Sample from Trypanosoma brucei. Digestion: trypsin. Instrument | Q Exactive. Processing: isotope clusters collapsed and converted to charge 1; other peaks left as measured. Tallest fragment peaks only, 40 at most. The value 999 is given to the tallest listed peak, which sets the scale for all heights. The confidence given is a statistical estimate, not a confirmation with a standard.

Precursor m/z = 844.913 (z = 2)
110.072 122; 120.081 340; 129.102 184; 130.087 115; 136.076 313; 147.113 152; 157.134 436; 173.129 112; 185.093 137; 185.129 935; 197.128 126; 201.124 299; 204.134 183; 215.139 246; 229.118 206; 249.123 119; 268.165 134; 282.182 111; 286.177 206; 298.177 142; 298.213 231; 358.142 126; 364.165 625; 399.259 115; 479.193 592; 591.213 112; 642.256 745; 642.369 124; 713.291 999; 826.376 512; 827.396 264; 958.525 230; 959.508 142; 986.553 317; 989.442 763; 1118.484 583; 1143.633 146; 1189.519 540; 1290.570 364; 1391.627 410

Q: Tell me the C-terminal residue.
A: Lysine [K].

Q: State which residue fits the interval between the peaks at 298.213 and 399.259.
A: Peak-to-peak difference 101.046; matches threonine (T), residue mass 101.048.

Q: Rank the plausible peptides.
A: LALTTAEYLAYDC[+57.0215]GK [near certain, 99%]

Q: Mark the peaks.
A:
y6 713.29
b2 185.13
y8 989.44
y5 642.26
y3 364.17
y4 479.19
y9 1118.48
y10 1189.52
y7 826.38
a2 157.13
y12 1391.63
y11 1290.57
imm Y 136.08
internal LT 215.14
b3 298.21
b9-H2O 958.53
internal ALT 286.18
y1-H2O 129.10
y2 204.13
y1 147.11
internal ALT-H2O 268.17
internal LT-H2O 197.13
b4 399.26
y1-NH3 130.09